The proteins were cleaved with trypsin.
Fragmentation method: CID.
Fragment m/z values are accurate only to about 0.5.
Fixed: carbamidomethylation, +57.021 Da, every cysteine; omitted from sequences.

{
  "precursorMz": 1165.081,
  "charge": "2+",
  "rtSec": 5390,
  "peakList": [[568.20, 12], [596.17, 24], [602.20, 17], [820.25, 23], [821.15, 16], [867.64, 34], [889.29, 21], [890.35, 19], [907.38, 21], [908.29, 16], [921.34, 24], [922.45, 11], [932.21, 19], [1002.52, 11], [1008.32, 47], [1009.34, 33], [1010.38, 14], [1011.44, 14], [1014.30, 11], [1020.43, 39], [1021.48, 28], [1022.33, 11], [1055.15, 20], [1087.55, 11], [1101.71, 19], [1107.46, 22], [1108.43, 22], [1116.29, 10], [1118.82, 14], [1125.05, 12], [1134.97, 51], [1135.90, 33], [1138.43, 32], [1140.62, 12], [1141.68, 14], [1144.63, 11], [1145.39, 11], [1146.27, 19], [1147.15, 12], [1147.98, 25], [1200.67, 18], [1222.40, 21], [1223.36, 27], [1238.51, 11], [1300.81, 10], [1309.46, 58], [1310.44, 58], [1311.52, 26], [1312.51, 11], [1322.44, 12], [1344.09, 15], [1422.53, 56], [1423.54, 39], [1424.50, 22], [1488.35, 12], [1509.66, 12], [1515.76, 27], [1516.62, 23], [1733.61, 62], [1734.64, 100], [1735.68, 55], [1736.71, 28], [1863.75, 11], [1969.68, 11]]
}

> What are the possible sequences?
GYFVEPTIISDVSTSMQIWR (very high, 99%)

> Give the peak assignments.
602.20: y4 | 820.25: y6 | 921.34: y7 | 1008.32: y8 | 1222.40: y10 | 1309.46: y11 | 1422.53: y12 | 1733.61: y15 | 867.64: y15++ | 1055.15: y18++ | 596.17: b5 | 907.38: b8 | 1020.43: b9 | 1509.66: b14 | 889.29: b8-H2O | 1002.52: b9-H2O | 568.20: a5 | 1107.46: y9 or b10 | 922.45: y7 13C | 1009.34: y8 13C | 1021.48: b9 13C | 1310.44: y11 13C | 1423.54: y12 13C